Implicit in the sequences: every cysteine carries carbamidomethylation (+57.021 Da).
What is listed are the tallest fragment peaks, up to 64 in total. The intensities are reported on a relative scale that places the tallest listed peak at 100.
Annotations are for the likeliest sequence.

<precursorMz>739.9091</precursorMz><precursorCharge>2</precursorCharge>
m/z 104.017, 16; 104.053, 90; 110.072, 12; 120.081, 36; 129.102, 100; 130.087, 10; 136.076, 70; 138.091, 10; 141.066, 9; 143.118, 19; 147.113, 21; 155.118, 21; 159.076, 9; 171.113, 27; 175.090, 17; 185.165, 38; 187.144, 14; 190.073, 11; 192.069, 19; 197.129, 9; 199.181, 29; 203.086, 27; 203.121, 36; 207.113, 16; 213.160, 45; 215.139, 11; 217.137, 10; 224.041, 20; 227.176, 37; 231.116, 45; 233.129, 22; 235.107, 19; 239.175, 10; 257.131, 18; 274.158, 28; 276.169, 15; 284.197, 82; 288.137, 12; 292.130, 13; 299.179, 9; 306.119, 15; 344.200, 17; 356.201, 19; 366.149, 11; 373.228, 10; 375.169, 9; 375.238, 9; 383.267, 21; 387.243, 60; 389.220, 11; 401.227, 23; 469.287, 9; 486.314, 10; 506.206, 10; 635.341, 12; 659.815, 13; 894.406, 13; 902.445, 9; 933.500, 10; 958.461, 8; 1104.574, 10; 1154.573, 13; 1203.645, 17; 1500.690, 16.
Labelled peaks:
- y1 +K, 147.113
- y10, 1104.574
- y11 +V, 1203.645
- b2 +FK, 276.169
- b3 +V, 375.238
- y1-H2O, 129.102
- y1-NH3, 130.087
- Imm-F, 120.081
Match: FKVDLTAELDLSK - good
Calculated mass: 1477.8028 Da; Matched intensity: 16%; Backbone bonds with an ion: 3 of 12; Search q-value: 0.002; Protein match: Dihydroneopterin aldolase (folB, P28823); Species: Bacillus subtilis; Observed mass: 1477.804 Da; Order taken from the database: F1-K2, D4-S12

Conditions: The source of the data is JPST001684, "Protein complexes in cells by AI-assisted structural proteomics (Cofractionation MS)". Biological source: Bacillus subtilis subsp. subtilis str. 168. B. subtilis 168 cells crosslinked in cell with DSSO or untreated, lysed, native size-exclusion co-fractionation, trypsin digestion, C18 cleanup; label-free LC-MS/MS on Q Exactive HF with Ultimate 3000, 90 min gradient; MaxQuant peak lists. Sample conditions: strain: 168. Digestion of the proteins employed trypsin.